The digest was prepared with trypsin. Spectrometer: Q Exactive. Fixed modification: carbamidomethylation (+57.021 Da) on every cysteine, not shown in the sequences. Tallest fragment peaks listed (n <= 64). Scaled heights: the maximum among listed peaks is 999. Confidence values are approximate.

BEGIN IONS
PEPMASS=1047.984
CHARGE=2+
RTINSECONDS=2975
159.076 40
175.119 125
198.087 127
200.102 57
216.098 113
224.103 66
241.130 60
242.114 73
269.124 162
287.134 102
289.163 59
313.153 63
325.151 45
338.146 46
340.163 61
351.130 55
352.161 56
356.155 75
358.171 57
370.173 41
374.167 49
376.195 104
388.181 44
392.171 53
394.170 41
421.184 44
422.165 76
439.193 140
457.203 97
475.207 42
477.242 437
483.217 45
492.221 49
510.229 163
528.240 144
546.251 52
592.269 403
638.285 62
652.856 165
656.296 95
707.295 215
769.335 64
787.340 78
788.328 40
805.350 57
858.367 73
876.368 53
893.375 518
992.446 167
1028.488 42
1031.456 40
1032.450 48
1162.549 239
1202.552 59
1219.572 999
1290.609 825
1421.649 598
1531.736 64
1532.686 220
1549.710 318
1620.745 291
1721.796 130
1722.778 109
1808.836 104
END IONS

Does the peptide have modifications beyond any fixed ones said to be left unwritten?
Nope.

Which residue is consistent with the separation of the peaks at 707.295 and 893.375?
The match is tryptophan (W): gap 186.080, residue mass 186.079.

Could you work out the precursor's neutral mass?
Taking the proton mass 1.00728 off the m/z and then multiplying by 2 gives 2093.953 Da.

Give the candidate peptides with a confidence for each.
GGTASTAQMAGLGVWDDTSNR (very high)

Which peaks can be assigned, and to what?
159.076 = internal GT, 175.119 = y_1, 198.087 = b_3-H2O, 200.102 = internal AQ, 216.098 = b_3, 269.124 = b_4-H2O, 287.134 = b_4, 289.163 = y_2, 356.155 = b_5-H2O, 374.167 = b_5, 376.195 = y_3, 388.181 = internal STAQ, 457.203 = b_6-H2O, 477.242 = y_4, 528.240 = b_7-H2O, 546.251 = b_7, 592.269 = y_5, 656.296 = b_8-H2O, 707.295 = y_6, 787.340 = b_9-H2O, 788.328 = b_9-NH3, 805.350 = b_9, 893.375 = y_7, 992.446 = y_8, 1028.488 = b_12-H2O, 1031.456 = y_9-H2O, 1032.450 = y_9-NH3, 1162.549 = y_10, 1202.552 = y_11-NH3, 1219.572 = y_11, 1290.609 = y_12, 1421.649 = y_13, 1532.686 = y_14-NH3, 1549.710 = y_14, 1620.745 = y_15, 1721.796 = y_16, 1808.836 = y_17

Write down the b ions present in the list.
b3, b4, b5, b7 and b9.

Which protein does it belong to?
Esterase (FRAAL2468, Q0RMX9), residues 221 to 241.